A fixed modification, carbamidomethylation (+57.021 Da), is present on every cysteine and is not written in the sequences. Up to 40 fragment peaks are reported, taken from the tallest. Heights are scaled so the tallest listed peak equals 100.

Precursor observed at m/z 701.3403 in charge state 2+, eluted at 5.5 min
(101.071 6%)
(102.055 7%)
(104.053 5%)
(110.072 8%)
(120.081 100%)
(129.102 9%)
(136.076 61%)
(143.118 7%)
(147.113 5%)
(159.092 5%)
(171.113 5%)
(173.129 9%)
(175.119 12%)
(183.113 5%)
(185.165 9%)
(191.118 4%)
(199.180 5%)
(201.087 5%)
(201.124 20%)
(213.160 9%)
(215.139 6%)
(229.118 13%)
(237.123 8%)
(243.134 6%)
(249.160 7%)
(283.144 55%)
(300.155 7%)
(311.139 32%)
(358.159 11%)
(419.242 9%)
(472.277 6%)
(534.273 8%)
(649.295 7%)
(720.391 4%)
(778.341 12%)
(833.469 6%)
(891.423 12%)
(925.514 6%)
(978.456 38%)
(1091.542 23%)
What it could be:
  FYISLEDDLMR | 0.99
Modified residues: none | Calculated monoisotopic mass: 1400.6646 Da | Error: +1.0 ppm | Backbone bonds with an ion: 8 of 10 | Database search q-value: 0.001 | Precursor neutral mass: 1400.666 Da | Order not fixed by the main ion series: F1-Y2, L9-M10
What each peak is:
175.119 y1
419.242 y3
534.273 y4
649.295 y5
778.341 y6
891.423 y7
978.456 y8
1091.542 y9
311.139 b2
283.144 a2
173.129 internal IS-28
183.113 internal IS-18
201.124 internal IS
215.139 internal LE-28
229.118 internal DL
243.134 internal LE
358.159 internal LED
102.055 imm. E
104.053 imm. M
120.081 imm. F
136.076 imm. Y

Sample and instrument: Cleaved with trypsin. The instrument in this experiment was Q Exactive.